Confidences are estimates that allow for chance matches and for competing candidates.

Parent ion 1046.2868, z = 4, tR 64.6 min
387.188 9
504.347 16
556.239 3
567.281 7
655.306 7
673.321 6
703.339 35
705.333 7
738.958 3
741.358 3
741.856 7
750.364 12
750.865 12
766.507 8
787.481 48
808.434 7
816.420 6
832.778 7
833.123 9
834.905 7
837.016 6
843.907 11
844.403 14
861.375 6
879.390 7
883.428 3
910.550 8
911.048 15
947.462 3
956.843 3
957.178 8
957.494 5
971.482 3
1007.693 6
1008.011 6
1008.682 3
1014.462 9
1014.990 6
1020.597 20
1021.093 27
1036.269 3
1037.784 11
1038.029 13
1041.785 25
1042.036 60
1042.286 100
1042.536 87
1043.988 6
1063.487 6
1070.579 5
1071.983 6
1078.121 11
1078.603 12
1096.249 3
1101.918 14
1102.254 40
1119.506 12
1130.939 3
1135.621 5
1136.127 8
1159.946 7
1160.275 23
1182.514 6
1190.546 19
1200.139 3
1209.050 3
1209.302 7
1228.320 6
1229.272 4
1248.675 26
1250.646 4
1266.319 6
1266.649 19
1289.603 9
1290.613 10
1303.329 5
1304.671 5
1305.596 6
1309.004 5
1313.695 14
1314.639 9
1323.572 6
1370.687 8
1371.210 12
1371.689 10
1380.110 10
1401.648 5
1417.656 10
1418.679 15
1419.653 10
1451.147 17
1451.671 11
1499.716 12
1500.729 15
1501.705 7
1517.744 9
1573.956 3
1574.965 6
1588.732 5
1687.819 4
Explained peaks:
m/z 766.507: y6
m/z 1007.693: y8
m/z 504.347: y8(2+)
m/z 738.958: y12(2+)
m/z 1573.956: y13
m/z 787.481: y13(2+)
m/z 837.016: y14(2+)
m/z 910.550: y15(2+)
m/z 1020.597: y17(2+)
m/z 1078.121: y18(2+)
m/z 1135.621: y19(2+)
m/z 1200.139: y20(2+)
m/z 1248.675: y21(2+)
m/z 832.778: y21(3+)
m/z 1370.687: y23(2+)
m/z 956.843: y24(3+)
m/z 1101.918: y28(3+)
m/z 1130.939: y29(3+)
m/z 1159.946: y30(3+)
m/z 1309.004: y34(3+)
m/z 387.188: b3
m/z 705.333: b6
m/z 879.390: b8
m/z 1314.639: b12
m/z 843.907: b15(2+)
m/z 1014.462: b18(2+)
m/z 1071.983: b19(2+)
m/z 1304.671: y22-NH3(2+)
m/z 861.375: b8-H2O
m/z 834.905: b15-H2O(2+)
m/z 883.428: b16-H2O(2+)
m/z 1063.487: b19-NH3(2+)
m/z 1041.785: precursor-H2O(4+)
m/z 1042.036: precursor-NH3(4+)
m/z 567.281: internal PPKED
m/z 844.403: b15(2+)+i
m/z 911.048: y15(2+)+i
m/z 957.178: y24(3+)+i
m/z 1021.093: y17(2+)+i
m/z 1042.286: precursor-NH3(4+)+i
m/z 1042.536: precursor-NH3(4+)+2i
m/z 1102.254: y28(3+)+i
m/z 1136.127: y19(2+)+i
m/z 1160.275: y30(3+)+i
Potential peptides:
#1 EKENGFSSPPQIKDEPEDDGYFVPPKEDIKPLKRPR [99%]
PTMs: none
Chemical formula: C187H289N49O60
Error: +2.7 ppm

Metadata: organism=Homo sapiens. Digest: trypsin. Fragmentation technique: HCD.